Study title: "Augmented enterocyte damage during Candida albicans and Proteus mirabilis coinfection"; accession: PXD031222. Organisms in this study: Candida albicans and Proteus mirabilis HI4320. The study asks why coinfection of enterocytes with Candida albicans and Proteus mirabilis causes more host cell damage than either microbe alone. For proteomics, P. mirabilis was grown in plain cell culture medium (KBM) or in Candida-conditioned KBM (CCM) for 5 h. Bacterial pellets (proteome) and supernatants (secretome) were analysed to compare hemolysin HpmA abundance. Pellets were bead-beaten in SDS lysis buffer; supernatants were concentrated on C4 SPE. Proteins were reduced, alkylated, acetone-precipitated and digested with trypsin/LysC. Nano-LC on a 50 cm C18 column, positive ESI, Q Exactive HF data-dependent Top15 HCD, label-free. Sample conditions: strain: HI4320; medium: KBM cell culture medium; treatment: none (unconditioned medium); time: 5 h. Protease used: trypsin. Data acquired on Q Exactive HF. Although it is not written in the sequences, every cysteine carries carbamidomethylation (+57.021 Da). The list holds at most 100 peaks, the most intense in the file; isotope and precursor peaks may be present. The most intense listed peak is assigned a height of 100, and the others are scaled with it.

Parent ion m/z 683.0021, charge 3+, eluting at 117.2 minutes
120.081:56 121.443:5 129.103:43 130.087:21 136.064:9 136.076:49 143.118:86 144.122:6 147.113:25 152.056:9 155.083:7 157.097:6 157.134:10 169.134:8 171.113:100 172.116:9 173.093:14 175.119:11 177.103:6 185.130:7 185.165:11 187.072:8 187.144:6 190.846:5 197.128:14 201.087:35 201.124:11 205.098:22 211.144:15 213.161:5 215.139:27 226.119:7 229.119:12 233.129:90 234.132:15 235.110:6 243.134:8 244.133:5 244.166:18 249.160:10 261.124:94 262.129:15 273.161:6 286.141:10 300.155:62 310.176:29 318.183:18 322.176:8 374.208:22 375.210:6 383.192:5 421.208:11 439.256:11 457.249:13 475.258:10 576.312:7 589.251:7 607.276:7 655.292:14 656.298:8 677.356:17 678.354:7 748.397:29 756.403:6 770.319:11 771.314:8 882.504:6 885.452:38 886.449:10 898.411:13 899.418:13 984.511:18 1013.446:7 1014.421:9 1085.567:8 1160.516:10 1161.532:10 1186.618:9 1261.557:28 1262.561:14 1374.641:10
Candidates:
1) VAELPYITFDKDSEEYK [confident, 99%]
Elemental formula: C94H139N19O32
Calculated monoisotopic mass: 2045.9834 Da
Error: +0.5 ppm
Matched intensity: 45%
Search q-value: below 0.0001
Protein match: Pyruvate dehydrogenase E1 component (aceE, B4F0Y8)
Location: 435-451
Residues the ladder does not order: V1-A2, L4-Y6, S13-E15
Peak labels:
120.081 immonium F
129.103 y1-H2O+
130.087 y1-NH3+
136.076 immonium Y
143.118 a2+
144.122 a2+ isotope
147.113 y1+
171.113 b2+
172.116 b2+ isotope
300.155 b3+
310.176 y2+
374.208 internal LPY
375.210 internal LPY isotope
421.208 y3-H2O+
655.292 y5+
656.298 y5+ isotope
770.319 y6+
898.411 y7+
899.418 y7+ isotope
1013.446 y8+
1160.516 y9+
1261.557 y10+
1262.561 y10+ isotope
1374.641 y11+
Looks chimeric with: FGIVEGLM[Oxidation]TTVHATTATQR (3+, m/z 683.69): y1+ 175.119, b2+ 205.098, b3+ 318.183, y4+ 475.258, y5+ 576.312, y6+ 677.356, y7+ 748.397, y8+ 885.452, y10+ 1085.567, y11+ 1186.618